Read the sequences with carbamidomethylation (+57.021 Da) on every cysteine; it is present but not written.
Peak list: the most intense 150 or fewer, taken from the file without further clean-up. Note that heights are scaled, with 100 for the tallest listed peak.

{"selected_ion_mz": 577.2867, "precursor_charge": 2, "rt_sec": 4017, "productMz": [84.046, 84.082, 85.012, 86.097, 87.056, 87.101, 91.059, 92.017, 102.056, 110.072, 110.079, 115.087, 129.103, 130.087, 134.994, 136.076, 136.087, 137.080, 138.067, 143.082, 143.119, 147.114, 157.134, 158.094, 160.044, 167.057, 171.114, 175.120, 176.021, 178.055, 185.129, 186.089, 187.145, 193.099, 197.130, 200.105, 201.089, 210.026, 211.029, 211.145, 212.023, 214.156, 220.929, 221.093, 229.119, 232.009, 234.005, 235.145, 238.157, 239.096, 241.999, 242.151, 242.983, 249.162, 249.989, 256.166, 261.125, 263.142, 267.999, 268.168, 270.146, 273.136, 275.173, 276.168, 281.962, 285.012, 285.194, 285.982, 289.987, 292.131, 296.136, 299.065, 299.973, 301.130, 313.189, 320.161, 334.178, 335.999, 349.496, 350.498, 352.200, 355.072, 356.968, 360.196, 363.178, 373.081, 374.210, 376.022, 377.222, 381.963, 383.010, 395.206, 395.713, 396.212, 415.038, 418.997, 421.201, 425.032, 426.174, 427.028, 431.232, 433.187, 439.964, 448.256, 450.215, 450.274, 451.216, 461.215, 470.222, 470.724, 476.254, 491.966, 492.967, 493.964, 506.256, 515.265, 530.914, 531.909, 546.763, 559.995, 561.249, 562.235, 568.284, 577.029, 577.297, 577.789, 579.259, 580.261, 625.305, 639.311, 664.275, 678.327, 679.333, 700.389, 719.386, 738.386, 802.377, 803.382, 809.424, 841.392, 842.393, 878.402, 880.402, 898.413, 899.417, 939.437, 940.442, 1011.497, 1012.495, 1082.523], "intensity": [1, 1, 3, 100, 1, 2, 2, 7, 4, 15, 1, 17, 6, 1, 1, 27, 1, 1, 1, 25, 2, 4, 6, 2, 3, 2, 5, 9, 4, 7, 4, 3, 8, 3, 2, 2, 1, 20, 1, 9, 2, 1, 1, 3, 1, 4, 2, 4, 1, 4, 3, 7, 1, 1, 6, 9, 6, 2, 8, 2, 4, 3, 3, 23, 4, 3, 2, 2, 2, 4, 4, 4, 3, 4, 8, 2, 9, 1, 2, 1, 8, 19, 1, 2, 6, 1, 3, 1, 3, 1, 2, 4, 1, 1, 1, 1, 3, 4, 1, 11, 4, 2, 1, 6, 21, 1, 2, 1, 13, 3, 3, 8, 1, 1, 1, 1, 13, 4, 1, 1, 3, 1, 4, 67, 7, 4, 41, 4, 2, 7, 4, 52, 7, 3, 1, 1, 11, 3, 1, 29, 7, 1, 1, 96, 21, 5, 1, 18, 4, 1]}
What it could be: {"AALGYVESGMR": "very strong"}
Formula: C49H80N14O16S | Precursor error: -0.8 ppm | Share of listed intensity explained: 56% | Cleavages seen: 7 of 10 | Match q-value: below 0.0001 | Measured neutral mass: 1152.559 Da | Stretches of unproven order: S8-M10
Assigned peaks: 86.097: immonium L/I | 898.413: y8+ | 678.327: y6+ | 579.259: y5+ | 841.392: y7+ | 136.076: immonium Y | 143.082: b2+ | 899.417: y8+ 13C | 450.215: y4+ | 1011.497: y9+ | 115.087: a2+ | 175.120: y1+ | 334.178: internal LGY | 256.166: b3+ | 313.189: b4+ | 679.333: y6+ 13C | 842.393: y7+ 13C | 242.151: internal ALG | 448.256: a5+ | 157.134: internal AL-CO | 171.114: internal LG | 1012.495: y9+ 13C | 235.145: internal YV-CO | 580.261: y5+ 13C | 185.129: internal AL | 568.284: precursor-H2O++ | 102.056: immonium E | 221.093: internal GY | 476.254: b5+ | 193.099: internal GY-CO | 561.249: y5-H2O+ | 421.201: y7++ | 285.194: a4+ | 143.119: internal LG-CO | 263.142: internal YV | 451.216: y4+ 13C | 320.161: internal GYV | 87.101: immonium L/I 13C | 158.094: y1-NH3+ | 433.187: y4-NH3+ | 562.235: y5-NH3+ | 238.157: b3-H2O+ | 84.046: immonium E-H2O | 880.402: y8-H2O+ | 229.119: internal VE | 137.080: immonium Y 13C | 506.256: y9++

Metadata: The enzyme used for digestion was trypsin. The instrument in this experiment was Q Exactive.